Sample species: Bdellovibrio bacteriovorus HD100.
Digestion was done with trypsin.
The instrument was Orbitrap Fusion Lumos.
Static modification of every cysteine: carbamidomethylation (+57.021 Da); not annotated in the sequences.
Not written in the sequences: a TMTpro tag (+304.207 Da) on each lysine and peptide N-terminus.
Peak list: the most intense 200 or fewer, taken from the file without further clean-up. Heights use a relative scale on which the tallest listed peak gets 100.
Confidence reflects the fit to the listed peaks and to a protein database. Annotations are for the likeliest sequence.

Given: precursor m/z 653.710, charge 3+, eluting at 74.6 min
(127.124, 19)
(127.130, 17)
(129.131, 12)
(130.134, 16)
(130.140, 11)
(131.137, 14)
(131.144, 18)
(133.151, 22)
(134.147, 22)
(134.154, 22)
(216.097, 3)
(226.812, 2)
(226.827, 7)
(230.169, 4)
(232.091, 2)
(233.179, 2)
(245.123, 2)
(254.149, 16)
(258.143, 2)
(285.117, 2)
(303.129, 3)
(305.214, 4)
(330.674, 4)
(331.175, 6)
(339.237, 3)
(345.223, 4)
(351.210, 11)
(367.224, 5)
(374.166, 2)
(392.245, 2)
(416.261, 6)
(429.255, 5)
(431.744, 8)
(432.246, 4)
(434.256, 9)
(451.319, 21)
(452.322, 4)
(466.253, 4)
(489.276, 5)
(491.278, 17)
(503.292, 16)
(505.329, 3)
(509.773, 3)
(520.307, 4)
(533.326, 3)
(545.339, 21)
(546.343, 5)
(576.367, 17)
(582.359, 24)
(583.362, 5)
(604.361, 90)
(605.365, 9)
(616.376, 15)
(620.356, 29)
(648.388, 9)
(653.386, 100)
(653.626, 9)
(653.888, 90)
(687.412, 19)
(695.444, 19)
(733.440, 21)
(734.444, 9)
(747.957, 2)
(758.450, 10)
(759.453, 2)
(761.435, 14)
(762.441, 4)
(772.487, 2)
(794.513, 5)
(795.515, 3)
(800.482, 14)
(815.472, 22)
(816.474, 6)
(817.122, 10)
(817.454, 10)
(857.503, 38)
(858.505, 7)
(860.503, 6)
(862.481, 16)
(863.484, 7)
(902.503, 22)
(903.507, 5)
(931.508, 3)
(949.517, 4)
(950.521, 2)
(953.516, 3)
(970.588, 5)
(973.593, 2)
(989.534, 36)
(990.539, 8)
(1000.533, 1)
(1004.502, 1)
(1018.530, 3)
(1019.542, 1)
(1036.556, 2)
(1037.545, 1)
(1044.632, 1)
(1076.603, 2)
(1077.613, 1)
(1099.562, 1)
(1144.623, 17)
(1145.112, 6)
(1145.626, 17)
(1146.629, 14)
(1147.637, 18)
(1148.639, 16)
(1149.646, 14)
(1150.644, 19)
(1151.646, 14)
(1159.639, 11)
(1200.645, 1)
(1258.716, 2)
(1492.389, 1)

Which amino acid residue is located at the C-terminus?
R = arginine.

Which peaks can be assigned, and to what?
345.223  y3
416.261  y4
503.292  y5
616.376  y6
687.412  y7
758.450  y8
815.472  y9
902.503  y10
989.534  y11
1159.639  y13
1258.716  y14
434.256  b1
491.278  b2
604.361  b3
800.482  b5
857.503  b6
970.588  b7
576.367  a3
772.487  a5
216.097  internal SGA
232.091  internal SSG
254.149  internal PVG
258.143  internal GIS
303.129  internal SSGA
305.214  intact tag
127.124  reporter ion
127.130  reporter ion
129.131  reporter ion
130.134  reporter ion
130.140  reporter ion
131.137  reporter ion
131.144  reporter ion
133.151  reporter ion
134.147  reporter ion
134.154  reporter ion
605.365  b3 isotope
759.453  y8 isotope
816.474  y9 isotope
858.505  b6 isotope
903.507  y10 isotope
990.539  y11 isotope

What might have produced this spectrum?
EGIPVGISSGAAISAGLR (confidence 99%)

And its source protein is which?
cysteine synthase (Bd1710, Q6MMC6), residues 259 to 276.